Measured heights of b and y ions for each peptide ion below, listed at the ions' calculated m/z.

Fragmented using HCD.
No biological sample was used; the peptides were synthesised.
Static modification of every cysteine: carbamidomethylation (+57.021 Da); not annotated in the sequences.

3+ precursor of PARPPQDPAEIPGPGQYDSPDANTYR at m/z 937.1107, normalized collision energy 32
169.0972,4 = b2; 175.1190,6 = y1; 324.1848,2 = b6++; 325.1983,13 = b3; 338.1823,3 = y2;
381.6983,6 = b7++; 418.6985,1 = y7++; 430.2247,5 = b8++; 439.2299,2 = y3; 465.7432,14 = b9++;
530.2645,38 = b10++; 553.2729,3 = y4; 586.8066,7 = b11++; 624.3100,23 = y5; 635.3329,2 = b12++;
647.3624,5 = b6; 739.3369,3 = y6; 742.3260,25 = y13++; 762.3893,67 = b7; 770.8368,8 = y14++;
804.9101,2 = b16++; 819.3632,100 = y15++; 836.3897,21 = y7; 875.9052,7 = y16++; 923.4218,36 = y8;
930.4792,6 = b9; 1038.4487,23 = y9; 1059.5217,67 = b10; 1172.6058,42 = b11; 1201.5120,18 = y10;
1326.6801,8 = b13; 1329.5706,4 = y11; 1386.5920,6 = y12; 1483.6448,6 = y13; 1540.6663,9 = y14;
1637.7190,27 = y15

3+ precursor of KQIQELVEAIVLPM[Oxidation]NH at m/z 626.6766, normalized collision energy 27
156.0768,24 = y1; 257.6076,5 = y4++; 270.1197,4 = y2; 314.1496,3 = y5++; 370.7187,3 = b6++;
417.1551,2 = y3; 420.2529,3 = b7++; 484.7742,12 = b8++; 514.2078,47 = y4; 520.2928,17 = b9++;
576.8348,10 = b10++; 626.3419,100 = y11++; 627.2919,75 = y5; 726.3604,14 = y6; 740.4301,6 = b6;
910.4815,2 = y8; 968.5411,7 = b8; 1039.5782,16 = b9; 1152.6624,6 = b10

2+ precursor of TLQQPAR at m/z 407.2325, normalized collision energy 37
175.1190,100 = y1; 215.1390,20 = b2; 343.2088,80 = y3; 599.3260,79 = y5

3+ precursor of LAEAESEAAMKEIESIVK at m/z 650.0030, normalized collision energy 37
147.1128,66 = y1; 185.1284,100 = b2; 246.1812,45 = y2; 314.1711,10 = b3; 446.2973,11 = y4;
609.8417,9 = y11++; 688.4240,10 = y6; 717.8791,24 = y13++; 782.4004,7 = y14++; 817.4666,28 = y7;
817.9189,33 = y15++; 882.4402,12 = y16++; 945.5615,23 = y8; 1076.6021,20 = y9; 1147.6392,23 = y10;
1218.6763,20 = y11; 1434.7509,10 = y13

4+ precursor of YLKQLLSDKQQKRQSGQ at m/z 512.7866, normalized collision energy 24
147.0764,62 = y1; 204.0979,2 = y2; 277.1547,7 = b2; 323.6998,7 = b5++; 363.2037,5 = y9+++;
380.2418,10 = b6++; 430.5567,6 = y11+++; 468.2514,3 = y12+++; 480.2545,6 = y8++; 533.3082,10 = b4;
544.3020,4 = y9++; 548.6323,3 = y14+++; 591.3306,63 = y15+++; 601.8154,18 = y10++; 629.0253,27 = y16+++;
634.6901,26 = b16+++; 645.3315,100 = y11++; 701.8735,13 = y12++; 758.4155,3 = y13++; 759.4763,2 = b6

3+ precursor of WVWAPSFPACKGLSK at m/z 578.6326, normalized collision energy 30
147.1128,3 = y1; 234.1448,4 = y2; 286.1550,18 = b2; 404.2504,3 = y4; 430.7366,17 = y8++;
472.2343,4 = b3; 504.2708,10 = y9++; 532.3453,2 = y5; 543.2714,5 = b4; 547.7868,4 = y10++;
596.3132,100 = y11++; 631.8317,28 = y12++; 692.3760,3 = y6; 724.8714,17 = y13++; 727.3562,1 = b6;
763.4131,5 = y7; 774.4056,3 = y14++; 860.4658,44 = y8; 1007.5342,7 = y9; 1094.5663,7 = y10;
1191.6190,17 = y11; 1262.6561,2 = y12

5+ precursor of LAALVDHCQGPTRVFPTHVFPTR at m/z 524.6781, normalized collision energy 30
175.1190,9 = y1; 185.1284,81 = b2; 187.1133,2 = y3++; 256.1656,29 = b3; 260.6476,2 = y4++;
276.1666,1 = y2; 310.1818,1 = y5++; 369.2496,1 = b4; 373.2194,51 = y3; 378.7112,25 = y6++;
473.9102,1 = b13+++; 477.7614,6 = y8++; 518.9562,1 = y13+++; 520.2878,100 = y4; 537.9633,4 = y14+++;
551.2957,2 = y9++; 580.6495,4 = y15+++; 588.3068,1 = b16+++; 619.3562,71 = y5; 632.3112,2 = b12++;
633.9930,20 = y16+++; 679.6794,34 = y17+++; 718.0217,46 = y18+++; 751.0445,38 = y19+++; 756.4152,8 = y6;
777.9306,3 = y13++; 788.7392,13 = y20+++; 806.4413,8 = y14++; 833.4301,2 = b15++; 857.4628,3 = y7;
870.4706,5 = y15++; 932.4803,2 = b17++; 950.4860,9 = y16++; 954.5156,6 = y8

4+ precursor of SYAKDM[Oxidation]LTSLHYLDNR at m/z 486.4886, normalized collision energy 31
175.1190,16 = y1; 251.1026,20 = b2; 289.1619,100 = y2; 404.1888,15 = y3; 409.2012,28 = y6++;
465.7432,3 = y7++; 509.2592,14 = y8++; 517.2729,40 = y4; 541.2716,25 = y13+++; 559.7831,24 = y9++;
564.9506,76 = y14+++; 616.3251,22 = y10++; 619.3051,11 = y15+++; 680.3362,87 = y5; 689.8428,11 = y11++;
747.3563,40 = y12++; 817.3951,28 = y6; 1017.5112,5 = y8; 1118.5588,4 = y9

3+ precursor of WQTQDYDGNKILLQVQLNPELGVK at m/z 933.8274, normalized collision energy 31
147.1128,25 = y1; 303.2027,24 = y3; 315.1452,81 = b2; 416.1928,22 = b3; 416.2867,38 = y4;
642.3821,100 = y6; 756.4250,63 = y7; 869.5091,48 = y8; 901.9572,34 = b15++; 932.0568,21 = y17++;
997.5677,69 = y9; 1079.5500,25 = b18++; 1096.6361,59 = y10; 1224.6947,44 = y11; 1243.1685,36 = y22++;
1337.7787,37 = y12; 1450.8628,33 = y13

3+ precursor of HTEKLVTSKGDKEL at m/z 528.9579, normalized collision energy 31
132.1019,38 = y1; 239.1139,58 = b2; 354.7056,38 = b6++; 439.2349,41 = y8++; 512.7929,44 = b9++;
561.2878,47 = y5; 662.8646,69 = b12++; 673.8799,35 = y12++; 689.3828,43 = y6; 708.4039,41 = b6;
724.4037,100 = y13++; 727.3859,88 = b13++; 776.4149,48 = y7; 877.4625,88 = y8

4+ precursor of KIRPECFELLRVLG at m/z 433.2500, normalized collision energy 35
189.1234,23 = y2; 242.1863,7 = b2; 312.6950,7 = b5++; 392.7104,43 = b6++; 398.2874,4 = b3;
444.2929,46 = y4; 466.2446,46 = b7++; 481.6028,45 = b11+++; 514.6255,3 = b12+++; 530.7659,32 = b8++;
557.3770,100 = y5; 587.3079,10 = b9++; 624.3828,11 = b5; 643.8499,4 = b10++; 670.4610,51 = y6;
721.9005,20 = b11++; 784.4134,6 = b6; 931.4818,5 = b7; 1060.5244,5 = b8